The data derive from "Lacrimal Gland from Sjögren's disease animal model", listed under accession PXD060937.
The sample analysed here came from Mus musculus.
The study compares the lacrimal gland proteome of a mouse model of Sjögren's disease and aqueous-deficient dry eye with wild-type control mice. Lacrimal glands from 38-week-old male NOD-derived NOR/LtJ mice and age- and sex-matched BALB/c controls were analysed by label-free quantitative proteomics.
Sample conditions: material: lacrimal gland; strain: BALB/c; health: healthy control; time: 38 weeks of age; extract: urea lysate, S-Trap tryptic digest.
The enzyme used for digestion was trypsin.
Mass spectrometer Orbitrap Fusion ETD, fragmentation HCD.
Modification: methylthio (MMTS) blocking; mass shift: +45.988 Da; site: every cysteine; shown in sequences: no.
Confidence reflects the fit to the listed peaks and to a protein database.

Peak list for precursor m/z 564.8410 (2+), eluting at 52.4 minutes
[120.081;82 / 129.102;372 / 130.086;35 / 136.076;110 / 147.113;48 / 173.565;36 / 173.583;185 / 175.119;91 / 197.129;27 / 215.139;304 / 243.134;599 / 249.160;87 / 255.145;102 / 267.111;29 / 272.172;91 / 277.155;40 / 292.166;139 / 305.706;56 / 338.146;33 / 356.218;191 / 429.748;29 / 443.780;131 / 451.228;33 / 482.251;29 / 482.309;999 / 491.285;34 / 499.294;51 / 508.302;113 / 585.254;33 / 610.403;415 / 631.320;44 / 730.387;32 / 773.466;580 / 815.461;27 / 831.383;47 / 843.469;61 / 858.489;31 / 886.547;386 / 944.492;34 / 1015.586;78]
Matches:
#1 LELYKPLPR 99%
Modifications: none | Elemental formula: C54H89N13O13 | Calculated monoisotopic mass: 1127.6703 Da | Error: -2.5 ppm | Explained intensity: 78% | Cleavages seen: 7 of 8 | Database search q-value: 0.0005 | From protein: Peroxisomal multifunctional enzyme type 2 (Hsd17b4, P51660) | Position in protein: 410-418 | Taxon: Mus musculus | Precursor neutral mass: 1127.667 Da
Explained peaks:
[120.081;82 = ? / 129.102;372 = ? / 130.086;35 = ? / 136.076;110 = Y immonium / 147.113;48 = ? / 173.565;36 = ? / 173.583;185 = ? / 175.119;91 = y1+ / 197.129;27 = ? / 215.139;304 = a2+ / 243.134;599 = b2+ / 249.160;87 = int LY-CO / 255.145;102 = y2-NH3+ / 267.111;29 = ? / 272.172;91 = y2+ / 277.155;40 = int LY / 292.166;139 = int YK / 305.706;56 = y5++ / 338.146;33 = ? / 356.218;191 = b3+ / 429.748;29 = ? / 443.780;131 = y7++ / 451.228;33 = ? / 482.251;29 = ? / 482.309;999 = y4+ / 491.285;34 = ? / 499.294;51 = y8-H2O++ / 508.302;113 = y8++ / 585.254;33 = ? / 610.403;415 = y5+ / 631.320;44 = ? / 730.387;32 = ? / 773.466;580 = y6+ / 815.461;27 = ? / 831.383;47 = ? / 843.469;61 = ? / 858.489;31 = ? / 886.547;386 = y7+ / 944.492;34 = ? / 1015.586;78 = y8+]